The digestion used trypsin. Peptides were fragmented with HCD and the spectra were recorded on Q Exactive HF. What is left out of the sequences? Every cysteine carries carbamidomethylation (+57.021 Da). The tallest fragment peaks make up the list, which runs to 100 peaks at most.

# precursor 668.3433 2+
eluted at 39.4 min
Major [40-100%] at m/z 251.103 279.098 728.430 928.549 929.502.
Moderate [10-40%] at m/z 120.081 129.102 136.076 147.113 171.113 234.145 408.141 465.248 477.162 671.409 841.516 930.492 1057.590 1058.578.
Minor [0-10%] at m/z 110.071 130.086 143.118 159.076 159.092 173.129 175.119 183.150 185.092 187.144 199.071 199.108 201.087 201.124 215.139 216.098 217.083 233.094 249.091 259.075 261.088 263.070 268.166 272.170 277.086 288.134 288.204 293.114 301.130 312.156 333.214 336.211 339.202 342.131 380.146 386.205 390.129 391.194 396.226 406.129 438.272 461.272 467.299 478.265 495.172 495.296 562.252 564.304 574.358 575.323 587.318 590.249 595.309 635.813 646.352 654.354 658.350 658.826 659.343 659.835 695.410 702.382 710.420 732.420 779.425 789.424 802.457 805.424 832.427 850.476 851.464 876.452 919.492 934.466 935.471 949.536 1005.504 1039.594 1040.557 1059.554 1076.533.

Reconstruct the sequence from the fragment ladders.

Taking the precursor at m/z 668.3433 with its charge of 2+, we get a neutral mass of 1334.672 Da.

y series, C-terminal end first, starting from the mass of water plus a proton (19.018):
y1 147.113: +128.095 = K
y2 234.145: +87.032 = S
y3 333.214: +99.069 = V
y4 461.272: +128.058 = Q
y5 574.358: +113.086 = L/I
y6 671.409: +97.051 = P
y7 728.430: +57.021 = G
y8 841.516: +113.086 = L/I
y9 928.549: +87.033 = S
y10 1057.590: +129.041 = E
How far from the last y ion to MH+? 278.09 = a gap consistent with D + Y, or F + M, or M + M(+15.99)

b series, reading in from the N-terminus, initial value a proton (1.007):
b2 279.098: +278.091 = a gap consistent with D + Y, or F + M, or M + M(+15.99)
b3 408.141: +129.043 = E
b4 495.172: +87.031 = S

From these steps alone: <gap 278.091>ESLGPLQVSK. Read L as L or I.

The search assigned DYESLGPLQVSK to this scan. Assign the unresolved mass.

- DY: calculated 278.090, observed 278.091
Calculated mass 1334.672 Da; observed 1334.672 Da.

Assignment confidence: 0.99
Assigned peaks: 147.11 [y1+]; 234.15 [y2+]; 333.21 [y3+]; 461.27 [y4+]; 574.36 [y5+]; 671.41 [y6+]; 336.21 [y6++]; 728.43 [y7+]; 841.52 [y8+]; 928.55 [y9+]; 1057.59 [y10+]; 279.10 [b2+]; 408.14 [b3+]; 495.17 [b4+]; 129.10 [y1-H2O+]; 130.09 [y1-NH3+]; 710.42 [y7-H2O+]; 1040.56 [y10-NH3+]; 261.09 [b2-H2O+]; 390.13 [b3-H2O+]; 477.16 [b4-H2O+]; 590.25 [b5-H2O+]; 251.10 [a2+]; 380.15 [a3+]; 659.34 [parent-H2O++]; 659.84 [parent-NH3++]; 143.12 [internal LG-CO]; 171.11 [internal LG]; 173.13 [internal SL-CO]; 199.07 [internal ES-H2O]; 201.12 [internal SL]; 217.08 [internal ES]; 268.17 [internal LGP]; 293.11 [internal YE]; 339.20 [internal PLQ]; 396.23 [internal GPLQ]; 438.27 [internal PLQV]; 136.08 [Y immonium]
Further peaks fit a co-eluting peptide: EMAEAFASDIPR [z=2] - 175.12 [y1+]; 272.17 [y2+]; 587.32 [y5+]; 658.35 [y6+]; 805.42 [y7+]; 1005.50 [y9+]; 1076.53 [y10+]